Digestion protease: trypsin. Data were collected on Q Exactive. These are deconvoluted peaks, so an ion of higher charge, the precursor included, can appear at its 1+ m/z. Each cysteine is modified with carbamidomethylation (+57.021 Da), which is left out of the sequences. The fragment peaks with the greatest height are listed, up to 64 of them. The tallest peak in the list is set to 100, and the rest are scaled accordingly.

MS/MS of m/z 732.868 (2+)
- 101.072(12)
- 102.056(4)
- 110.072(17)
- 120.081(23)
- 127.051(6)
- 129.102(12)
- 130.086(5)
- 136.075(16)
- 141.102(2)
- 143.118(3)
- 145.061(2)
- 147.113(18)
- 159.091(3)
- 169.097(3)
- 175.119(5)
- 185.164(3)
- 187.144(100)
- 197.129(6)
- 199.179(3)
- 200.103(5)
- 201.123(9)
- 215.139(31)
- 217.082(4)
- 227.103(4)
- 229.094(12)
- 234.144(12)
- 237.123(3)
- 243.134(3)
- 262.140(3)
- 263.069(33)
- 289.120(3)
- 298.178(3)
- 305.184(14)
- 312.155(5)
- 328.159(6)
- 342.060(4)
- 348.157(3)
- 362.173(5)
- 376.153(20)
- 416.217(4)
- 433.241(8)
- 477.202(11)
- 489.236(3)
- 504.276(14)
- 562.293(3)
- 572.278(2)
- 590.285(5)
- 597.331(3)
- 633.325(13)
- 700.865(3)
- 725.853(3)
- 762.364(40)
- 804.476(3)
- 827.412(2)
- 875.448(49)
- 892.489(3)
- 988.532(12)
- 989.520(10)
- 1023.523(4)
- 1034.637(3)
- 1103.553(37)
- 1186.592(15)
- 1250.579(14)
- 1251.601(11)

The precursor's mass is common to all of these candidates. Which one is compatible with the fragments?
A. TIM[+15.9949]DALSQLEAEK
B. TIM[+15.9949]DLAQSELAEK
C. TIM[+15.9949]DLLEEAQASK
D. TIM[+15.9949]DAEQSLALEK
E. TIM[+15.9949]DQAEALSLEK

TIM[+15.9949]DLLEEAQASK, candidate C.

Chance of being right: 99%
Assignments: y1 at 147.113 | y2 at 234.144 | y3 at 305.184 | y4 at 433.241 | y5 at 504.276 | y6 at 633.325 | y7 at 762.364 | y8 at 875.448 | y9 at 988.532 | y10 at 1103.553 | y11 at 1250.579 | b2 at 215.139 | b3 at 362.173 | b4 at 477.202 | b5 at 590.285 | y1-18 at 129.102 | y1-17 at 130.086 | y4-17 at 416.217 | y11-64 at 1186.592 | b2-18 at 197.129 | b3-64 at 298.178 | b5-18 at 572.278 | a2 at 187.144 | a5 at 562.293 | prec-64^2+ at 700.865 | internal AQ at 200.103 | internal LE at 243.134 | internal M[+15.9949]D at 263.069 | internal IM[+15.9949]D at 376.153 | internal IM[+15.9949]DL at 489.236 | imm Q at 101.072 | imm E at 102.056